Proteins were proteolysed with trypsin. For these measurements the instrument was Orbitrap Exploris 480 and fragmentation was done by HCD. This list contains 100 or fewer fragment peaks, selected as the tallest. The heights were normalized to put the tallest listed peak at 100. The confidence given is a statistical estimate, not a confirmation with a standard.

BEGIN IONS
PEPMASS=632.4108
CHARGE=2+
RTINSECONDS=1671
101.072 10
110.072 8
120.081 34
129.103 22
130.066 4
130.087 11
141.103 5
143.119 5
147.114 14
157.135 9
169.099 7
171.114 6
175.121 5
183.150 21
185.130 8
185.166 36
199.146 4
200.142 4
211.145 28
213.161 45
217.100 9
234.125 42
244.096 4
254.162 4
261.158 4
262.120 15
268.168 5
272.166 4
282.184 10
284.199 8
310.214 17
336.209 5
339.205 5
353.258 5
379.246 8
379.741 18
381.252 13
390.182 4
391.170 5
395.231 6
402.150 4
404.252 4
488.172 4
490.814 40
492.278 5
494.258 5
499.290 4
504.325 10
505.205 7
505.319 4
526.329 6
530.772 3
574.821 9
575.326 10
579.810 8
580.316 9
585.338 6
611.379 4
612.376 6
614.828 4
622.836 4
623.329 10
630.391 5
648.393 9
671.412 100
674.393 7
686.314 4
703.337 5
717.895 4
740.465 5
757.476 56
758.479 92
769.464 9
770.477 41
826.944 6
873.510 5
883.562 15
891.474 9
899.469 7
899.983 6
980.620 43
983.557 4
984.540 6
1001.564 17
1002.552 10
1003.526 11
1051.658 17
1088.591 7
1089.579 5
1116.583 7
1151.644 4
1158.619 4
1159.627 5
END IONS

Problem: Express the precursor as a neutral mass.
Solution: Take the m/z, subtract 1.00728, multiply what remains by 2, and you get 1262.807 Da.

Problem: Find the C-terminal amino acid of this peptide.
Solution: Lysine (K).

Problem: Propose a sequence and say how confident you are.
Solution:
1. LVAPIVPAVASVK	near certain

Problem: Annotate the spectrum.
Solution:
147.114: y1
404.252: y4
671.412: y7
336.209: y7++
770.477: y8
883.562: y9
980.620: y10
490.814: y10++
1051.658: y11
526.329: y11++
213.161: b2
284.199: b3
381.252: b4
129.103: y1-H2O
130.087: y1-NH3
185.166: a2
353.258: a4
268.168: int(VAP)
282.184: int(API)
310.214: int(PIV)
339.205: int(PAVA)

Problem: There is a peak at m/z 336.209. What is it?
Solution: m/z 336.209 corresponds to y7++, i.e. the last 7 residues (PAVASVK), charge 2+.

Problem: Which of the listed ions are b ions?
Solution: b2, b3 and b4.